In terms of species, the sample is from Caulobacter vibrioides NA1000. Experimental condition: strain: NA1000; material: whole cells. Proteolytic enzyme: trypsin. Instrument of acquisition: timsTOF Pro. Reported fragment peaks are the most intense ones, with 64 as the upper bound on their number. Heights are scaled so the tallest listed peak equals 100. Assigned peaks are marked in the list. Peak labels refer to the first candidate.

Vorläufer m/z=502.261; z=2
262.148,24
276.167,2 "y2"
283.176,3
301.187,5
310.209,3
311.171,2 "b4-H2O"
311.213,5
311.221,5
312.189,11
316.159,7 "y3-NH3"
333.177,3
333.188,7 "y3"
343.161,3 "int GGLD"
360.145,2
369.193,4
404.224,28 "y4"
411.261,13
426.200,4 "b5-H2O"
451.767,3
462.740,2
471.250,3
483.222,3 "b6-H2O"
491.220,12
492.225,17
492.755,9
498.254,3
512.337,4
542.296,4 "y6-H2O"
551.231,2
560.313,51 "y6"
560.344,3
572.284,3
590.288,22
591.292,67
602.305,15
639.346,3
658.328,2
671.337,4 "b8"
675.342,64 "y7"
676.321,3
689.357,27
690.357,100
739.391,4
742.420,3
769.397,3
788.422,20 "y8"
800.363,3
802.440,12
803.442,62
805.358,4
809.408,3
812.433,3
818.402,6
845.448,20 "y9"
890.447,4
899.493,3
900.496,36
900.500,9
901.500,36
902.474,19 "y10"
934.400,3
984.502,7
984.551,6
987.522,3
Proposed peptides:
* TGGLDGVAGTR - almost certain
Elemental formula: C40H70N14O16
Share of listed intensity explained: 29%
Cleavages seen: 8 of 10
Protein: MarR-family transcriptional regulator (CCNA_03025, A0A0H3CC21)
Neutral mass: 1002.507 Da
Residues the ladder does not order: G6-V7, T10-R11
Looks chimeric with: TPIVVNDSR, 2+, precursor 500.77. Ions: b3 312.19, b4 411.26, y4 491.22, y5 590.29, y6 689.36, y7 802.44, y8 899.49